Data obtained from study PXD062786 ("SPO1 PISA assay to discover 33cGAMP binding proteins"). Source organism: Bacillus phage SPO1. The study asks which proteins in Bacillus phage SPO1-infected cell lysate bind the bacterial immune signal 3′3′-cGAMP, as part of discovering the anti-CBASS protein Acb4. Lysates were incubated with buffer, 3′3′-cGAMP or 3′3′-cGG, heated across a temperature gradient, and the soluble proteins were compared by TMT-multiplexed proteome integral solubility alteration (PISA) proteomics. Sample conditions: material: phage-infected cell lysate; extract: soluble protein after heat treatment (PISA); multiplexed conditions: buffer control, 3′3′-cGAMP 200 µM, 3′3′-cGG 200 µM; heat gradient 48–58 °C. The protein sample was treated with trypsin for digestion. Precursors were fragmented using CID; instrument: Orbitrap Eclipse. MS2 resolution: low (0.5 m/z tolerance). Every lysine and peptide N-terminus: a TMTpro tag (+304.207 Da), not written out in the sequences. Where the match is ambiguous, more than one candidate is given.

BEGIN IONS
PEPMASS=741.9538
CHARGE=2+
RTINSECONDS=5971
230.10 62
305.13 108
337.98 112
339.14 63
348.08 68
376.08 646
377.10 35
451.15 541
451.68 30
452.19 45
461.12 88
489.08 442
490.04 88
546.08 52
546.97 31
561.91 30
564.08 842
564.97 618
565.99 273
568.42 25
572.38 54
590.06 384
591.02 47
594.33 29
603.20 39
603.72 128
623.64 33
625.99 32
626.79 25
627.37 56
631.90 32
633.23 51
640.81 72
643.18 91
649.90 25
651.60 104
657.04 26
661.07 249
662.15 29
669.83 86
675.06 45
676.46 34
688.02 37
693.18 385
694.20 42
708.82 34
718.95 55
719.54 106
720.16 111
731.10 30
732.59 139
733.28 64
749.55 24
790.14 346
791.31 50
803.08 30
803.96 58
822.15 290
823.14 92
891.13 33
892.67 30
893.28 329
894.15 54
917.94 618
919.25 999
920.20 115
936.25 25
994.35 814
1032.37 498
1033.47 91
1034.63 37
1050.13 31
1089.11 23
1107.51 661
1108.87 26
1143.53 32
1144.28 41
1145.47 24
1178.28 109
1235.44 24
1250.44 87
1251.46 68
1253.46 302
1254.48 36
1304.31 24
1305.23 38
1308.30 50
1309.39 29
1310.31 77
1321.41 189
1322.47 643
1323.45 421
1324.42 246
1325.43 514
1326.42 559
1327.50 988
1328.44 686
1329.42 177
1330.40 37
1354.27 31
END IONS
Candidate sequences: {"AITAEELK": 0.99}
Molecular formula: C54[13C]14H117N11[15N]4O20; Theoretical neutral mass: 1481.8950 Da; Error: -1.3 ppm; Observed mass: 1481.893 Da
Assigned peaks: 348.08 [a1], 376.08 [b1], 377.10 [b1+i], 451.15 [y1], 461.12 [a2], 489.08 [b2], 490.04 [b2+i], 564.08 [y2], 590.06 [b3], 591.02 [b3+i], 633.23 [a4], 643.18 [b4-H2O], 661.07 [b4], 662.15 [b4+i], 693.18 [y3], 694.20 [y3+i], 732.59 [precursor-H2O²⁺], 790.14 [b5], 791.31 [b5+i], 822.15 [y4], 823.14 [y4+i], 893.28 [y5], 894.15 [y5+i], 919.25 [b6], 920.20 [b6+i], 994.35 [y6], 1032.37 [b7], 1033.47 [b7+i], 1107.51 [y7]